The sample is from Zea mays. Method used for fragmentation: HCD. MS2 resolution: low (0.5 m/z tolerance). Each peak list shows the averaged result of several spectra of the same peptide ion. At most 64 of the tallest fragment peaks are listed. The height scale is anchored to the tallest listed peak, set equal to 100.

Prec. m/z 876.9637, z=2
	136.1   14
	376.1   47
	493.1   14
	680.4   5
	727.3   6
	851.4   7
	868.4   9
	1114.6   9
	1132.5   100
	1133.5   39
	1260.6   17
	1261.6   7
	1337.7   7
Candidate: YTEVKPALTNMVSATK - fairly high, 90%
Bond coverage: 4 of 15
Explained peaks:
	136.1   14 <unassigned>
	376.1   47 <b(3)-H2O>
	493.1   14 <b(4)>
	680.4   5 <y(13) 2+>
	727.3   6 <unassigned>
	851.4   7 <y(8)>
	868.4   9 <unassigned>
	1114.6   9 <y(11)-H2O>
	1132.5   100 <y(11)>
	1133.5   39 <y(11) 13C>
	1260.6   17 <y(12)>
	1261.6   7 <y(12) 13C>
	1337.7   7 <unassigned>